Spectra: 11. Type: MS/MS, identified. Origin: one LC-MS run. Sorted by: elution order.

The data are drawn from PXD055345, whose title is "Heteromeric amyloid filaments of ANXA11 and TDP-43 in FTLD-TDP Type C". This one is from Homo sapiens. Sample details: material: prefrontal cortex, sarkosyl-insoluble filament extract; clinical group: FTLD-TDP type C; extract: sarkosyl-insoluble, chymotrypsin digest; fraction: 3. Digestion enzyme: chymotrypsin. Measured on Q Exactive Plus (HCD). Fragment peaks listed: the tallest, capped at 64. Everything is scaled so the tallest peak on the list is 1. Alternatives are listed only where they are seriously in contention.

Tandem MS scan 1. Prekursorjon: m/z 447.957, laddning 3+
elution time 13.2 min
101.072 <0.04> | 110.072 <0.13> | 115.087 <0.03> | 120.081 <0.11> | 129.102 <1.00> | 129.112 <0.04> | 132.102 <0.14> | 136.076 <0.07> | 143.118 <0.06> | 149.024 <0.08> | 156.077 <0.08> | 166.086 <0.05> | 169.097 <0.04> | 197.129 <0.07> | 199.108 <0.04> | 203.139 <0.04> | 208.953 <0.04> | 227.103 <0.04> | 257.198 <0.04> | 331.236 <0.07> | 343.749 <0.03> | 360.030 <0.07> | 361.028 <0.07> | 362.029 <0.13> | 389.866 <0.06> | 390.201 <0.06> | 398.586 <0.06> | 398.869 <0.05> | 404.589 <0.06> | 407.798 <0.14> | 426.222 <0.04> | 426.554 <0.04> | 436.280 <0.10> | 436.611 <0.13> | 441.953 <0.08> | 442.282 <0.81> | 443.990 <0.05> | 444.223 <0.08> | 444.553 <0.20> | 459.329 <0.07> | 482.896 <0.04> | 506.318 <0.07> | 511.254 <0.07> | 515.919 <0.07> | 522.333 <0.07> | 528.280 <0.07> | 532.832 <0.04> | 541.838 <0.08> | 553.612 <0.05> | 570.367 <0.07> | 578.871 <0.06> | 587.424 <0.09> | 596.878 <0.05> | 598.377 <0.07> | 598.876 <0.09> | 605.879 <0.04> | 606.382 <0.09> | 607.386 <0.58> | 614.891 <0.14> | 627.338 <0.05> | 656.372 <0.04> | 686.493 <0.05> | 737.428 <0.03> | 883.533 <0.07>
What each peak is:
- y1, 132.102
- y2, 203.139
- y3, 331.236
- y4, 459.329
- y5, 587.424
- y6, 686.493
- y6(2+), 343.749
- y7(2+), 407.798
- y9(2+), 522.333
- y10(2+), 578.871
- y11(2+), 607.386
- b5, 528.280
- b6, 656.372
- b8, 883.533
- b9(2+), 506.318
- b10(2+), 570.367
- b11(2+), 605.879
- y11-18(2+), 598.377
- y11-17(2+), 598.876
- b2-17, 169.097
- b5-17, 511.254
- b7-18, 737.428
- b11-18(2+), 596.878
- parent-18(3+), 441.953
- parent-17(3+), 442.282
- int. KK, 257.198
Candidate peptides:
* KGLNDKVKKKAL | 0.99
Mods: none
Chemical formula: C60H112N18O16
Protein match: Trifunctional enzyme subunit alpha, mitochondrial (HADHA, P40939)
Location: 406-417
Neutral mass: 1340.849 Da
Order taken from the database: N4-D5

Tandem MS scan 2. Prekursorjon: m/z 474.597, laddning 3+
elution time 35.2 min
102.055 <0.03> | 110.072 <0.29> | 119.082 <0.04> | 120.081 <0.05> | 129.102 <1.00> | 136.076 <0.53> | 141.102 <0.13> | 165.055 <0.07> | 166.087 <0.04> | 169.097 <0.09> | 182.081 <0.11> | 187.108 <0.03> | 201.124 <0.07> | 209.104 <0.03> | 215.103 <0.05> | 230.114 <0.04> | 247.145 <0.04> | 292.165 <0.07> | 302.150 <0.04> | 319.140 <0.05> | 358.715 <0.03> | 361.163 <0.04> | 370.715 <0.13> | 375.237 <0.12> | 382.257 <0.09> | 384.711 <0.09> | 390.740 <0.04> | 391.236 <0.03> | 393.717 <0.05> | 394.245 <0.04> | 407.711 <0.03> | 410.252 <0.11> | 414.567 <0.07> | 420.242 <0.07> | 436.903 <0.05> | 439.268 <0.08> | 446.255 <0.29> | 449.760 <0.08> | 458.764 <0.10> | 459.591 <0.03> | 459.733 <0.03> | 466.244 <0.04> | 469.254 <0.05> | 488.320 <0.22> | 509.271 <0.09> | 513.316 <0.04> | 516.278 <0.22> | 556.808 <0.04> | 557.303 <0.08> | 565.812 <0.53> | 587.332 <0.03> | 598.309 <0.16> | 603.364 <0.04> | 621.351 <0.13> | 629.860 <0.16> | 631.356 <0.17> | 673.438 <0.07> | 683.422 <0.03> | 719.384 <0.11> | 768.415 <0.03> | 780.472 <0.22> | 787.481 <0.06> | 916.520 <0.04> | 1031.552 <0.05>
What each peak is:
- y3, 375.237
- y4, 488.320
- y6, 673.438
- y7, 787.481
- y7(2+), 394.245
- y8, 916.520
- y8(2+), 458.764
- y9, 1031.552
- y9(2+), 516.278
- y10(2+), 565.812
- y11(2+), 629.860
- y11(3+), 420.242
- b2, 292.165
- b3, 391.236
- y8-18(2+), 449.760
- y10-18(2+), 556.808
- y10-17(2+), 557.303
- y11-17(2+), 621.351
- E immonium, 102.055
- Y immonium, 136.076
Candidate peptides:
* YKVDENGKISRL | 0.99
Mods: none
Chemical formula: C62H104N18O20
Protein match: Ubiquitin-ribosomal protein eS31 fusion protein (RPS27A, P62979)
Location: 106-117
Neutral mass: 1420.769 Da
Order taken from the database: G7-K8, S10-L12

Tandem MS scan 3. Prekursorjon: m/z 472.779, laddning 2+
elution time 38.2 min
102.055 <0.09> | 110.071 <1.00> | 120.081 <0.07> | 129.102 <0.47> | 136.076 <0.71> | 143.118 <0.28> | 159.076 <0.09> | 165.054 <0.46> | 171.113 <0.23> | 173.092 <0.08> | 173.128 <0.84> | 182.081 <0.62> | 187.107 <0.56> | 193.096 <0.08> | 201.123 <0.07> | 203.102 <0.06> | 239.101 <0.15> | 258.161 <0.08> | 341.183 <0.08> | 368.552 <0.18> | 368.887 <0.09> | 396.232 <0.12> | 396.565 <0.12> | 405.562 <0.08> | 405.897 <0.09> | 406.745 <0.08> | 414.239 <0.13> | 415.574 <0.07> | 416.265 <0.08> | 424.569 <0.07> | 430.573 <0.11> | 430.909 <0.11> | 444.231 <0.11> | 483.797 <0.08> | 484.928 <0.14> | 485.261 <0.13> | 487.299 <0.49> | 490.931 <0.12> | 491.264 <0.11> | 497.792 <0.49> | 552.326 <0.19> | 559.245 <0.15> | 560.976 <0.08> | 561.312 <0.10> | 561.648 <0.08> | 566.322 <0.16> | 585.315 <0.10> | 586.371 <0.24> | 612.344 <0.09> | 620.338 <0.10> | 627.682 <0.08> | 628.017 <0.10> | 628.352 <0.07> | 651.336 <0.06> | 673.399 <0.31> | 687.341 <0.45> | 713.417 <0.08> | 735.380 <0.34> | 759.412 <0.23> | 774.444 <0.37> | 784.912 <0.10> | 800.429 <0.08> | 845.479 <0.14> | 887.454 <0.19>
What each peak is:
- y4, 416.265
- y5, 487.299
- y6, 586.371
- y7, 673.399
- y8, 774.444
- y9, 845.479
- b2, 171.113
- y9-18(2+), 414.239
- b4-18, 341.183
- a2, 143.118
Candidate peptides:
* VATSVAARGL | 0.99
Mods: none
Chemical formula: C40H73N13O13
Neutral mass: 943.543 Da
Order taken from the database: A7-L10

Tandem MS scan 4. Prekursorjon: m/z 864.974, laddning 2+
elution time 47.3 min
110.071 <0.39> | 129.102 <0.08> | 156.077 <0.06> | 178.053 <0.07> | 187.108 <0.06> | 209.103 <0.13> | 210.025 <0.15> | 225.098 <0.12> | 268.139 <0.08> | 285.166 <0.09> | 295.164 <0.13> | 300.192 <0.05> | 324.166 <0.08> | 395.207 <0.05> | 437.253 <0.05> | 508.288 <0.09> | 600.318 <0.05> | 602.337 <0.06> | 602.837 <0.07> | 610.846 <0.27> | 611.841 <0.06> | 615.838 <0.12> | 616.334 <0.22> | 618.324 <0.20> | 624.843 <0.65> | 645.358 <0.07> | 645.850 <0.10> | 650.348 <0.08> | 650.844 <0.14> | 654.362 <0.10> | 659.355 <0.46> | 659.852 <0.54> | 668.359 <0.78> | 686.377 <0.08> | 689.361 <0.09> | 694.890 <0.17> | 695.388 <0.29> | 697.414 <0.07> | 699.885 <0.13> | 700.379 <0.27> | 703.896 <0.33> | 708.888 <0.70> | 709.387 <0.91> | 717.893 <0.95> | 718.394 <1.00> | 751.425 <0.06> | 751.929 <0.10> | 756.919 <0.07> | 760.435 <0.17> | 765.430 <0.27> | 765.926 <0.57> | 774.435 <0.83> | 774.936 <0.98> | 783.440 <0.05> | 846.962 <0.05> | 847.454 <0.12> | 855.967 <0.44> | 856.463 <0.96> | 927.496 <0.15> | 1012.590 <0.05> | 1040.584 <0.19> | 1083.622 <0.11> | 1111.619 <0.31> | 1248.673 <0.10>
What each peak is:
- y2, 295.164
- y5, 618.324
- y6, 689.361
- b2, 285.166
- b6, 697.414
- b8, 927.496
- b9, 1040.584
- b10, 1111.619
- b11, 1248.673
- b11(2+), 624.843
- b12(2+), 668.359
- b13(2+), 717.893
- b14(2+), 774.435
- y5-18, 600.318
- b2-17, 268.139
- b11-18(2+), 615.838
- b11-17(2+), 616.334
- b12-18(2+), 659.355
- b12-17(2+), 659.852
- b13-18(2+), 708.888
- b13-17(2+), 709.387
- b14-18(2+), 765.430
- b14-17(2+), 765.926
- a9, 1012.590
- a10, 1083.622
- parent-18(2+), 855.967
- parent-17(2+), 856.463
- int. SV, 187.108
- int. AH, 209.103
- int. HS, 225.098
- int. SVL, 300.192
- int. HSV, 324.166
- int. AHSV, 395.207
- int. HSVL, 437.253
- H immonium, 110.071
- b13(2+)+i, 718.394
- b14(2+)+i, 774.936
Candidate peptides:
* QRLGNKTEIAHSVLY | 0.99
Mods: none
Chemical formula: C76H125N23O23
Protein match: Peroxisomal 2,4-dienoyl-CoA reductase [(3E)-enoyl-CoA-producing] (DECR2, Q9NUI1)
Location: 237-251
Neutral mass: 1727.933 Da
Order taken from the database: Q1-R2, L3-K6, T7-E8

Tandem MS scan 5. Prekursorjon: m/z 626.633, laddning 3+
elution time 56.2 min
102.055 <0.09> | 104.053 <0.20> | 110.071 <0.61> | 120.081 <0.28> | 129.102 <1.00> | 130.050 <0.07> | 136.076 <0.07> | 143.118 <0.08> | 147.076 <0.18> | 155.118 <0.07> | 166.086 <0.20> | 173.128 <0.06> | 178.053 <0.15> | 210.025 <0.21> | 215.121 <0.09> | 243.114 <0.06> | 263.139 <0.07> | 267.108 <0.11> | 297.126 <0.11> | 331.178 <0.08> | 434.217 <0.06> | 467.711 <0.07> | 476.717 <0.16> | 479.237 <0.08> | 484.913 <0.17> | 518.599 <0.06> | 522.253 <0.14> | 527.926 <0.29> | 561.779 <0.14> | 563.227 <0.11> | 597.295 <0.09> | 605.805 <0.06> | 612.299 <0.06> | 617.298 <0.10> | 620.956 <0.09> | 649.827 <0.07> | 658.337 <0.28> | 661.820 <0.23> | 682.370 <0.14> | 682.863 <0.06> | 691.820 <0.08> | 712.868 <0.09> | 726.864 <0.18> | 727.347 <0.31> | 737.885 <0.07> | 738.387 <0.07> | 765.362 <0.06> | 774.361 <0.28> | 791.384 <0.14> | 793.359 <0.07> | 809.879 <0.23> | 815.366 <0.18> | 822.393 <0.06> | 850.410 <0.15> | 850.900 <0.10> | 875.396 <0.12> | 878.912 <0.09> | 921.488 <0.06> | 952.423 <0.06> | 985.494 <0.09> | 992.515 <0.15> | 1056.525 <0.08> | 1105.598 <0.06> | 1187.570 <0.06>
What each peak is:
- y1, 166.086
- y2, 297.126
- y4, 563.227
- y13(2+), 774.361
- y14(2+), 809.879
- y15(2+), 875.396
- b3, 331.178
- b12(2+), 658.337
- b13(2+), 726.864
- b14(2+), 791.384
- y13-18(2+), 765.362
- b2-17, 243.114
- b12-17(2+), 649.827
- parent-17(3+), 620.956
- E immonium, 102.055
- M immonium, 104.053
- H immonium, 110.071
- F immonium, 120.081
Candidate peptides:
* KMAPSAEERTTIHEMF | 0.90
Mods: none
Chemical formula: C80H128N22O26S2
Protein match: Acyl-coenzyme A thioesterase 9, mitochondrial (ACOT9, Q9Y305)
Location: 250-265
Neutral mass: 1876.877 Da
Order taken from the database: P4-I12

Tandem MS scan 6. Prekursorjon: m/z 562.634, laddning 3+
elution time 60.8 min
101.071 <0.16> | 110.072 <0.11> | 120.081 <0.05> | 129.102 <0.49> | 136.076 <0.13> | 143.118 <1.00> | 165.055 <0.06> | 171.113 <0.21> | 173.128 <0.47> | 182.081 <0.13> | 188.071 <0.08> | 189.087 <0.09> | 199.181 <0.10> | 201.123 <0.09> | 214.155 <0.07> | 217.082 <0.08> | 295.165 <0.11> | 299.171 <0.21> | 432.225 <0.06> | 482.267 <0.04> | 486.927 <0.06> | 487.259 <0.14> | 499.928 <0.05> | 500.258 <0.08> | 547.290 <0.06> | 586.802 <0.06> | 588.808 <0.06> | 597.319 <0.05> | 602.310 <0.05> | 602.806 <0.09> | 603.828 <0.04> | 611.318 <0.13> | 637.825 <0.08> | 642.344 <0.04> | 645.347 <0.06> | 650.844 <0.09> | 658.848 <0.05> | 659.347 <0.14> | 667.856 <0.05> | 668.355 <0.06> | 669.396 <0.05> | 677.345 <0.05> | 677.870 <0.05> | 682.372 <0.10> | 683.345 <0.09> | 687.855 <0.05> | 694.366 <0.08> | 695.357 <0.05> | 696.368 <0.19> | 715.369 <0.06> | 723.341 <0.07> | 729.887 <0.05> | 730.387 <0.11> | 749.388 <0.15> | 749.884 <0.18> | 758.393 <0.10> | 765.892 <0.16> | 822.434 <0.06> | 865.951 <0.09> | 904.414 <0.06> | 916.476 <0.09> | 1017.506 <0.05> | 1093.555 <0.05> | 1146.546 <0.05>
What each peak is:
- y1, 182.081
- y2, 295.165
- y3, 432.225
- y7, 904.414
- y8, 1017.506
- y9, 1146.546
- y10(2+), 637.825
- y11(2+), 694.366
- y12(2+), 758.393
- b2, 171.113
- b3, 299.171
- b6, 669.396
- b12(2+), 696.368
- y12-18(2+), 749.388
- y12-17(2+), 749.884
- b12-17(2+), 687.855
- a2, 143.118
- Q immonium, 101.071
- H immonium, 110.072
- Y immonium, 136.076
Candidate peptides:
* GIQLKEIDKNDHLY | 0.99
Mods: none
Chemical formula: C75H120N20O24
Protein match: Melanoma-associated antigen D2 (MAGED2, Q9UNF1)
Location: 333-346
Neutral mass: 1684.880 Da
Order taken from the database: G1-I2, D8-D11

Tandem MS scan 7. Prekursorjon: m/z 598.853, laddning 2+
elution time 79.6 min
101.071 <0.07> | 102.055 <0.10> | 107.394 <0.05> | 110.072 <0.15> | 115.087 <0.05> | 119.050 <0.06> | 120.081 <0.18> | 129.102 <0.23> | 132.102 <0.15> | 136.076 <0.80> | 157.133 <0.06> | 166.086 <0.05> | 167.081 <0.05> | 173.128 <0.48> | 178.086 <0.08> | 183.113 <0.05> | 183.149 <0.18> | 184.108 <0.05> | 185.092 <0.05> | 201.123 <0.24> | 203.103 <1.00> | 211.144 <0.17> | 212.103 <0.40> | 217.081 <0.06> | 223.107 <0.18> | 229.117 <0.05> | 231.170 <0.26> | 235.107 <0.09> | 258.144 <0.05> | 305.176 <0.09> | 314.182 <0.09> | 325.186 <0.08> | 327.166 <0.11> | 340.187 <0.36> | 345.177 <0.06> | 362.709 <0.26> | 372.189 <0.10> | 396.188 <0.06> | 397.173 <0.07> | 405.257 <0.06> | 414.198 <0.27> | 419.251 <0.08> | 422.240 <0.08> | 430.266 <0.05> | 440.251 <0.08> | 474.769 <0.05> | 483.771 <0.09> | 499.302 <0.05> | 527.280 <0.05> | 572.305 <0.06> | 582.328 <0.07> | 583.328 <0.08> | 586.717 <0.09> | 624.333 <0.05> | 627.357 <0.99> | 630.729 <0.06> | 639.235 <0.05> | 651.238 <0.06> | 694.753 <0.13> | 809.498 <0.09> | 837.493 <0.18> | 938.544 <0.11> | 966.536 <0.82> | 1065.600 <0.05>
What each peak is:
- y1, 132.102
- y2, 231.170
- b5, 499.302
- b6, 627.357
- b6(2+), 314.182
- b7(2+), 362.709
- b8, 837.493
- b8(2+), 419.251
- b9, 966.536
- b9(2+), 483.771
- b10, 1065.600
- b6-18(2+), 305.176
- b9-18(2+), 474.769
- a8, 809.498
- a9, 938.544
- int. TQP, 327.166
- int. PLE, 340.187
- int. TQPL, 440.251
- Q immonium, 101.071
- E immonium, 102.055
Candidate peptides:
* RLAGTQPLEVL | 0.99
Mods: none
Chemical formula: C53H93N15O16
Protein match: Ubiquitin-like modifier-activating enzyme 1 (UBA1, P22314)
Location: 678-688
Neutral mass: 1195.691 Da
Order taken from the database: R1-T5

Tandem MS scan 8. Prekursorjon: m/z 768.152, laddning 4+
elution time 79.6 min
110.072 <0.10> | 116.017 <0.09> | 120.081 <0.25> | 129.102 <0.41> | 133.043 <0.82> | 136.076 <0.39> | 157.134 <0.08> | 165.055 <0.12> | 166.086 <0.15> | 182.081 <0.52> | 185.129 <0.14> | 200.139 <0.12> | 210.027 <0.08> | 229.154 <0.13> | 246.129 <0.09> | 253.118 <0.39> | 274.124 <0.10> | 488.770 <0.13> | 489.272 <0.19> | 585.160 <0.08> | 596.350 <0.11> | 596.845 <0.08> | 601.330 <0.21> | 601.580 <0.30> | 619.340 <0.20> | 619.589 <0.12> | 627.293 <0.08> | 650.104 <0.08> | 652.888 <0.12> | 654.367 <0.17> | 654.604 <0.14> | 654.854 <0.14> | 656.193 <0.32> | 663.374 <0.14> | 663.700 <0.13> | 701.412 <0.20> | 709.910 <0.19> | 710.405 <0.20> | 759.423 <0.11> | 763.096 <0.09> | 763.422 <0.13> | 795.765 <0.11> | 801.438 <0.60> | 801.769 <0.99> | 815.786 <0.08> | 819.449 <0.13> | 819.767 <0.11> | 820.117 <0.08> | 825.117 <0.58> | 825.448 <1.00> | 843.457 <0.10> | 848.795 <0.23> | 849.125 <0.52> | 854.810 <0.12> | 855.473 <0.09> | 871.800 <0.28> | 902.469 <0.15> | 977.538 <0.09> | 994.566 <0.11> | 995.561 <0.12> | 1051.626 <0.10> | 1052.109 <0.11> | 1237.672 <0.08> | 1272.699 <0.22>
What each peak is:
- y1, 182.081
- y2, 253.118
- b2, 200.139
- b11(2+), 596.350
- b12(2+), 652.888
- b13(2+), 709.910
- b18(2+), 994.566
- b18(3+), 663.374
- b21(3+), 763.096
- b22(3+), 801.438
- b23(3+), 825.117
- b24(2+), 1272.699
- b24(3+), 848.795
- H immonium, 110.072
- C(cam) immonium, 133.043
- Y immonium, 136.076
- b13(2+)+i, 710.405
- b22(3+)+i, 801.769
- b23(3+)+i, 825.448
- b24(3+)+i, 849.125
Candidate peptides:
* AKNSKPIHTTILNPHVHVIGEDAAC(+57.02)IAY | 0.90
Mods: carbamidomethylation on C25
Chemical formula: C136H217N39O40S
Protein match: Calcium/calmodulin-dependent protein kinase type II subunit beta (CAMK2B, Q13554)
Location: 592-619
Neutral mass: 3068.579 Da
Order taken from the database: A1-K2, N3-I11, P14-V18, I19-E21, C25-I26

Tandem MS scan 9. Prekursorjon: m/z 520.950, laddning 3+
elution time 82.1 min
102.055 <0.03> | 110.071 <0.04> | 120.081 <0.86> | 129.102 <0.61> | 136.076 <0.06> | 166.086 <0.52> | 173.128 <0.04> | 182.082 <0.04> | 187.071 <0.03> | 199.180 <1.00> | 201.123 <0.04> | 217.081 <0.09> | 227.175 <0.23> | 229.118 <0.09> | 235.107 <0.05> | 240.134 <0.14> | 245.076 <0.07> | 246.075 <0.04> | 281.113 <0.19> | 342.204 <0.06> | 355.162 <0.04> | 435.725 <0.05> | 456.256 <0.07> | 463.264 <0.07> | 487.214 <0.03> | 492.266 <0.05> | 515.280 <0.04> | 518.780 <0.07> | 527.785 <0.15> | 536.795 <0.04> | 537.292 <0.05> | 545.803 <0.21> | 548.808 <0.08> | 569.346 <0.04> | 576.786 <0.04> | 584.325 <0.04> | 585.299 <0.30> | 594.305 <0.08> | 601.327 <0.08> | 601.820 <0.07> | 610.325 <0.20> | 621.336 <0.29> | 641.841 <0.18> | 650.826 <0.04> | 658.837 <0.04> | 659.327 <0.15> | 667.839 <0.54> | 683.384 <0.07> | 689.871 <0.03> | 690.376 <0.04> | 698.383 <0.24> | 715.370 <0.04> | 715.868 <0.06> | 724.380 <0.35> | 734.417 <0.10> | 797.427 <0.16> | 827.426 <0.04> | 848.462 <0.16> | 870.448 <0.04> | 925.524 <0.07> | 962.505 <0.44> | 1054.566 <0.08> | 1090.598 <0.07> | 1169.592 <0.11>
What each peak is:
- y1, 166.086
- y2, 281.113
- y5, 621.336
- y6, 734.417
- y7, 848.462
- y8, 962.505
- y9, 1090.598
- y9(2+), 545.803
- y10(2+), 610.325
- y11(2+), 667.839
- y12(2+), 724.380
- b2, 227.175
- b3, 342.204
- b7, 827.426
- b9(2+), 548.808
- b12(2+), 698.383
- y9-18(2+), 536.795
- y9-17(2+), 537.292
- y11-18(2+), 658.837
- y11-17(2+), 659.327
- y12-18(2+), 715.370
- y12-17(2+), 715.868
- b12-17(2+), 689.871
- a2, 199.180
- parent-17(3+), 515.280
- int. AD, 187.071
- int. LD-28, 201.123
- int. DE-28, 217.081
- int. LD, 229.118
- int. DE, 245.076
- int. RIAD, 456.256
- int. DEKN, 487.214
- E immonium, 102.055
- F immonium, 120.081
- b12-17(2+)+i, 690.376
Candidate peptides:
* LLDEKNNIRIADF | 0.99
Mods: none
Chemical formula: C69H113N19O22
Neutral mass: 1559.828 Da
Order taken from the database: I10-A11

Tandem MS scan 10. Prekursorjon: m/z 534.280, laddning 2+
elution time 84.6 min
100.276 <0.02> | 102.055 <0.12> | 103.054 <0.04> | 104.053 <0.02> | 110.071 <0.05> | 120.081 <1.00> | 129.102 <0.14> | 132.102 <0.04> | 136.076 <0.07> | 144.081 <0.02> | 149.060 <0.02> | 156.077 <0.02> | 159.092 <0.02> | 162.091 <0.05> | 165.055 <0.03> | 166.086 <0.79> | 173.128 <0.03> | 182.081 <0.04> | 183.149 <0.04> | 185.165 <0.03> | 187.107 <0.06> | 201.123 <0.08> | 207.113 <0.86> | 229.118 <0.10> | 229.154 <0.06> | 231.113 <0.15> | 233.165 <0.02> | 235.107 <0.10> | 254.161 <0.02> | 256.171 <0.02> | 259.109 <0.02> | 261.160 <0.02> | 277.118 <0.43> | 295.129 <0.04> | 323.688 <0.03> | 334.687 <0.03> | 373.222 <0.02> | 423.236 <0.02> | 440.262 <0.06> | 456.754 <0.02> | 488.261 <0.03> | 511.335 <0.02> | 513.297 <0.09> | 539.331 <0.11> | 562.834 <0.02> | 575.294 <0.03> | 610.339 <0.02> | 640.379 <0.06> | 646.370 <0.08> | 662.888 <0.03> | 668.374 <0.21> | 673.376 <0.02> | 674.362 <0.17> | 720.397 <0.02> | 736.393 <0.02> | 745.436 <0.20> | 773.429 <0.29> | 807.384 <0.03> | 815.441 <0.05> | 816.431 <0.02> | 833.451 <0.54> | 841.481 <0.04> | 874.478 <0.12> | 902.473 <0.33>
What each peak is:
- y1, 166.086
- y2, 295.129
- y6, 736.393
- y7, 833.451
- b2, 235.107
- b4, 488.261
- b5, 575.294
- b6, 674.362
- b7, 773.429
- b8, 902.473
- y2-18, 277.118
- y7-18, 815.441
- y7-17, 816.431
- a2, 207.113
- a6, 646.370
- a7, 745.436
- a8, 874.478
- int. SV, 187.107
- int. VE-28, 201.123
- int. VE, 229.118
- int. PR, 254.161
- int. PRSV, 440.262
- int. PRSVV, 539.331
- int. PRSVVE, 668.374
- E immonium, 102.055
- F immonium, 120.081
Candidate peptides:
* SFPRSVVEF | 0.99
Mods: none
Chemical formula: C50H74N12O14
Protein match: Pyruvate carboxylase, mitochondrial (PC, P11498)
Location: 939-947
Neutral mass: 1066.545 Da
Order taken from the database: S1-F2

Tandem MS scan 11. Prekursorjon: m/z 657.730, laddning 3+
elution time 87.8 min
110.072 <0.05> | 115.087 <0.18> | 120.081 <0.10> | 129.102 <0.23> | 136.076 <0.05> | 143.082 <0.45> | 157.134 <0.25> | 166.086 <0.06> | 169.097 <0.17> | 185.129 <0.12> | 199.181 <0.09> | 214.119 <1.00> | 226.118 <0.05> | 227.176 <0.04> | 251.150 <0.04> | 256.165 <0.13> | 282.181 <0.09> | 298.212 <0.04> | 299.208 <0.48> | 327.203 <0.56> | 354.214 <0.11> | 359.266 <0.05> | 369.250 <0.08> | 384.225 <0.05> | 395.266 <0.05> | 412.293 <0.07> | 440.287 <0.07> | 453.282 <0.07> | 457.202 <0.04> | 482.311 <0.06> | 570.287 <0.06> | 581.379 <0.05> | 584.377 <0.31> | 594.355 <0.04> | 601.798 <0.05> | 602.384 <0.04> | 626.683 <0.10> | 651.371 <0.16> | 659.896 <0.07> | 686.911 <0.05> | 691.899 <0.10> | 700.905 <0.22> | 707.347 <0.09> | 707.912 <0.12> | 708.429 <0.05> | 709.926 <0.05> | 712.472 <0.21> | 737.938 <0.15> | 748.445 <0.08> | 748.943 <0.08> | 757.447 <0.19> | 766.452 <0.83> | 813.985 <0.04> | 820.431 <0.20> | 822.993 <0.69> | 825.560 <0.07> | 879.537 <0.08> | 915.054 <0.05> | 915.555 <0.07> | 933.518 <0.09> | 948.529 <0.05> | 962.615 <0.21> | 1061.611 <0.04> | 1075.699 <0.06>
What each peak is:
- y3, 359.266
- y6, 584.377
- y7, 712.472
- y8, 825.560
- y9, 962.615
- y10, 1075.699
- y11(2+), 602.384
- y12(2+), 659.896
- y14(2+), 737.938
- y15(2+), 766.452
- y16(2+), 822.993
- y17(2+), 879.537
- y18(2+), 915.054
- b2, 143.082
- b3, 214.119
- b4, 327.203
- b5, 440.287
- y4-18, 412.293
- y15-18(2+), 757.447
- y16-18(2+), 813.985
- a2, 115.087
- a4, 299.208
- int. AI-28, 157.134
- int. AI, 185.129
- int. IL-28, 199.181
- int. PGA, 226.118
- int. IL, 227.176
- int. IH, 251.150
- int. AAI, 256.165
- int. AIL, 298.212
- int. KPGA, 354.214
- int. AAIL, 369.250
- int. PGAKV, 453.282
- H immonium, 110.072
- y18(2+)+i, 915.555
Candidate peptides:
* AAAILGGVDQIHIKPGAKVL | 0.99
Mods: none
Chemical formula: C90H155N25O24
Protein match: rRNA 2'-O-methyltransferase fibrillarin (FBL, P22087)
Location: 145-164
Neutral mass: 1970.168 Da
Order taken from the database: G7-V8, P15-A17, K18-L20